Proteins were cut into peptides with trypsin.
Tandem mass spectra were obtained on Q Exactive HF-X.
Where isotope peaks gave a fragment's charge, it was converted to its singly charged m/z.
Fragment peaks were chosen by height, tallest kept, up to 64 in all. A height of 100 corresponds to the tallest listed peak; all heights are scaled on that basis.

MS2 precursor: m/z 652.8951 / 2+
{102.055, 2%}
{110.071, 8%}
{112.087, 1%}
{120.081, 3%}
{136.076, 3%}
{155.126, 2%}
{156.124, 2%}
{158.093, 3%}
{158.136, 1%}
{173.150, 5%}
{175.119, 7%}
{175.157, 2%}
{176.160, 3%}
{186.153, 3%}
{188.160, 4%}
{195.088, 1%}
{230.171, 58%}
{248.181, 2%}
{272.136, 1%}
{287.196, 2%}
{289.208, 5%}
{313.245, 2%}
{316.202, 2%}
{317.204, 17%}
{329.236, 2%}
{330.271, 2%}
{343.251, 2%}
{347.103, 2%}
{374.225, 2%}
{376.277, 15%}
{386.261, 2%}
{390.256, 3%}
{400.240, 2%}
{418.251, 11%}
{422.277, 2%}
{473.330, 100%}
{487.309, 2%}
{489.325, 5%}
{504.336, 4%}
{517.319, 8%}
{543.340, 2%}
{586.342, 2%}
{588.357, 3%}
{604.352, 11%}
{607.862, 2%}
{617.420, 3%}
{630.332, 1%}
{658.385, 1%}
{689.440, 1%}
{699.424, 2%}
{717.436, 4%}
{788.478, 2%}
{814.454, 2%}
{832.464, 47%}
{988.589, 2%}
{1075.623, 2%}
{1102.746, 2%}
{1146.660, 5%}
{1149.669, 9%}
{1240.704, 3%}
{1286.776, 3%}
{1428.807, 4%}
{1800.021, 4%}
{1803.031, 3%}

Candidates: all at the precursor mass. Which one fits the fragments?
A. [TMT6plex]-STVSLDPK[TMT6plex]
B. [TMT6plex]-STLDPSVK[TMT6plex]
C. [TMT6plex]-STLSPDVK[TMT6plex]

The answer is A. How many b and y ions does each candidate match? 11 for A, 4 for B and 4 for C.

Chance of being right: 0.99
Fragment annotation:
whole tag 230.171
a1 289.208
b1 317.204
y1 376.277
a2 390.256
b2-H2O 400.240
b2 418.251
y2 473.330
a3 489.325
b3 517.319
b4-H2O 586.342
y3 588.357
b4 604.352
a5 689.440
b5-H2O 699.424
b5 717.436
y5 788.478
b6-H2O 814.454
b6 832.464
y7 988.589